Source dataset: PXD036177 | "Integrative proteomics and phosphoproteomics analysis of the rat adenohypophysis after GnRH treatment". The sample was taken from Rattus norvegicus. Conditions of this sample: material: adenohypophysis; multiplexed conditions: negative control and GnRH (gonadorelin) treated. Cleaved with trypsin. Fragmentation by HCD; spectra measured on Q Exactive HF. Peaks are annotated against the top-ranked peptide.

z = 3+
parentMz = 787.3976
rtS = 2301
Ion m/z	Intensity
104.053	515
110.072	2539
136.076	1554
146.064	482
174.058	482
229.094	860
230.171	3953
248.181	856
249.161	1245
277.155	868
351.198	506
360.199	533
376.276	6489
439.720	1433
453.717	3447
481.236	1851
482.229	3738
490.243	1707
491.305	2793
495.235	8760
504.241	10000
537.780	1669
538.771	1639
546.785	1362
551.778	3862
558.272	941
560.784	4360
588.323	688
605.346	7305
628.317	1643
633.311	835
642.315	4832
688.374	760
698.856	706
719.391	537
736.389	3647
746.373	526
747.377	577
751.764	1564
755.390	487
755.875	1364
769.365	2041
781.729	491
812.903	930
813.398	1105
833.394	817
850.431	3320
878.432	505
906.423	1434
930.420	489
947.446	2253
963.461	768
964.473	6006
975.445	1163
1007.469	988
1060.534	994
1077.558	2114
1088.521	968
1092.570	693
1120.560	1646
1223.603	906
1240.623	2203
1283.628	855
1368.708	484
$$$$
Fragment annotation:
  376.276 y1 +K(+229.16)
  491.305 y2 +D
  605.346 y3 +N
  736.389 y4 +M
  850.431 y5 +N
  964.473 y6 +N
  1077.558 y7 +I
  1240.623 y8 +Y
  174.058 b1 +(+42.01)-M
  558.272 b4 +DIR
  769.365 b6 +PN
  906.423 b7 +H
  453.717 b7^2
  1007.469 b8 +T
  504.241 b8^2
  1120.560 b9 +I
  560.784 b9^2
  1283.628 b10 +Y
  642.315 b10^2
  698.856 b11^2 +I
  755.875 b12^2 +N
  812.903 b13^2 +N
  588.323 y3-17
  947.446 y6-17
  1060.534 y7-17
  1223.603 y8-17
  495.235 b8-18^2
  551.778 b9-18^2
  633.311 b10-18^2
  146.064 a1
  878.432 a7
  1092.570 a9
  229.094 int(NN)
  249.161 int(IY-28)
  277.155 int(IY)
  104.053 M immonium
  110.072 H immonium
  136.076 Y immonium
  230.171 intact tag
  813.398 b13^2 iso1
Ranked matches:
  (+42.01)-MDIRPNHTIYINNMNDK(+229.16) | 0.99
Modified residues: acetylation on the N-terminus and a TMT 6/10/11-plex tag on K17 | Monoisotopic mass: 2359.1616 Da | Bonds covered: 13 of 16 | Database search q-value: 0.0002 | Order taken from the database: D2-R4, P5-N6